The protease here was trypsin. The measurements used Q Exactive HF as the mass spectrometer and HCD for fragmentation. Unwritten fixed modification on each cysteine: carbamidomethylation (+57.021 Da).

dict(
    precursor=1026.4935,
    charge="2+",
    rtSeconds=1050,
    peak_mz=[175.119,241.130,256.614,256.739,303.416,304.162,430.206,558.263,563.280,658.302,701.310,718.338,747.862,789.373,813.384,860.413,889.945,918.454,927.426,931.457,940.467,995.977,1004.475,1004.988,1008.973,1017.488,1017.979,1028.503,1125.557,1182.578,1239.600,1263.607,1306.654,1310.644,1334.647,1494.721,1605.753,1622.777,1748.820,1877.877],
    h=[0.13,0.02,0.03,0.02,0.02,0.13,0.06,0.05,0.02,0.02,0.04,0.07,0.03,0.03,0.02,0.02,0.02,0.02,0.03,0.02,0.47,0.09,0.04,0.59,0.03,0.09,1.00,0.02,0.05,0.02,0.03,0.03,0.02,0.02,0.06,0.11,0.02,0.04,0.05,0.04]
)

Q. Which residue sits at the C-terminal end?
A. R, that is, arginine.

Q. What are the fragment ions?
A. y1 +R at 175.119; y2 +E at 304.162; y6 at 718.338; y7 +A at 789.373; y8 +A at 860.413; y9 +A at 931.457; y10 +P at 1028.503; y11 +P at 1125.557; y11++ at 563.280; y12 +G at 1182.578; y13 +G at 1239.600; y14 +A at 1310.644; y16 +PS at 1494.721; y16++ at 747.862; y17 +Q at 1622.777; y18++ +R at 889.945; y19++ +T at 940.467; b3 +[Carbamyl]-ETR at 430.206; b4 +Q at 558.263; b7 +PSA at 813.384; b9 +GG at 927.426; b13 at 1263.607; b14 +A at 1334.647; b18 at 1748.820; b19 +E at 1877.877; y6-NH3 at 701.310; y17-NH3 at 1605.753; a14 at 1306.654; precursor-H2O++ at 1017.488; precursor-NH3++ at 1017.979

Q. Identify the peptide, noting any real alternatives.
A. [Carbamyl]-ETRQPSAGGPPAAAPSTEER
ID confidence: 85%
Not ruled out: another sequence or form (15%)

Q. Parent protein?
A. Peptidoglycan-associated protein (pal, A0A0S4KR92), residues 49 to 68.